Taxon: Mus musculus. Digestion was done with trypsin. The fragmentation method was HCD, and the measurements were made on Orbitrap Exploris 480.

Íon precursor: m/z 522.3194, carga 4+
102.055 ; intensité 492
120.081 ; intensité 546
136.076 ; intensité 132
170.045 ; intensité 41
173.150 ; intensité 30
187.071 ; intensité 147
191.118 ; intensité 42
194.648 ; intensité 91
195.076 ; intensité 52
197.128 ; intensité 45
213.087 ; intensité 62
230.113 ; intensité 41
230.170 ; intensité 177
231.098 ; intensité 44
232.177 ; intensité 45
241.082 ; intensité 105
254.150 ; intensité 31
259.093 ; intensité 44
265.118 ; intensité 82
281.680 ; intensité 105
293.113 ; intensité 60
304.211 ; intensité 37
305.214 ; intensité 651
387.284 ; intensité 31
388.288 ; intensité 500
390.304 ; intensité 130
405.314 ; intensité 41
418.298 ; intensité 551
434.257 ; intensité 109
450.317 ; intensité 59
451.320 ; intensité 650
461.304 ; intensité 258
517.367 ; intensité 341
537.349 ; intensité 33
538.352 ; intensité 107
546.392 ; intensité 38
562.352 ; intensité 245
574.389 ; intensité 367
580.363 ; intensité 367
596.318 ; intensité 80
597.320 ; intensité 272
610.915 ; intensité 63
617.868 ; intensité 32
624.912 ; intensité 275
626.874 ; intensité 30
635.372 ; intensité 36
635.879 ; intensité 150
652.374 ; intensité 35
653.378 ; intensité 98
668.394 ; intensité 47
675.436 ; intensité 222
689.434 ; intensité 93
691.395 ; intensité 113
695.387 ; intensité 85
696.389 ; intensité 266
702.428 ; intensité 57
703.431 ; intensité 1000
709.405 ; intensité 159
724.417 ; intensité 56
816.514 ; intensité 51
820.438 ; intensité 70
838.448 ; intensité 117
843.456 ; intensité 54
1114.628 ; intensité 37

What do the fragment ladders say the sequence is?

Taking the precursor at m/z 522.3194 with its charge of 4+, we get a neutral mass of 2085.248 Da.

Here is the y series, read from the C-terminus and starting from water plus a proton (19.018):
y1 451.320: +432.302 = K(+304.21)
y2 580.363: +129.043 = E
y3 709.405: +129.042 = E
y4 838.448: +129.043 = E
Delta mass, final y ion to intact peptide (MH+): 1247.81 = a gap that this step does not resolve

Reading the b ions from the N-terminus, with a proton (1.007) as the start:
b1 418.298: +417.291 = L/I with the terminal +304.21
b2 517.367: +99.069 = V
b3 574.389: +57.022 = G
b4 703.431: +129.042 = E
b5 816.514: +113.083 = L/I

Across the two ladders, b 816.514 to the complement of y 838.448: 432.30 = K(+304.21)

Calculated mass 2085.250 Da; matched peptide [TMTpro]-LVGEIK[TMTpro]EEEK[TMTpro]. Telling L from I takes more than these masses.

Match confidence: 99%
Fragment ions:
m/z 451.320: y1
m/z 580.363: y2
m/z 709.405: y3
m/z 838.448: y4
m/z 635.879: y5²⁺
m/z 418.298: b1
m/z 517.367: b2
m/z 574.389: b3
m/z 703.431: b4
m/z 816.514: b5
m/z 624.912: b6²⁺
m/z 689.434: b7²⁺
m/z 562.352: y2-H2O
m/z 281.680: y2-H2O²⁺
m/z 691.395: y3-H2O
m/z 820.438: y4-H2O
m/z 626.874: y5-H2O²⁺
m/z 390.304: a1
m/z 546.392: a3
m/z 675.436: a4
m/z 187.071: internal-GE
m/z 231.098: internal-EE-CO
m/z 241.082: internal-EE-H2O
m/z 259.093: internal-EE
m/z 102.055: immonium E
m/z 305.214: whole tag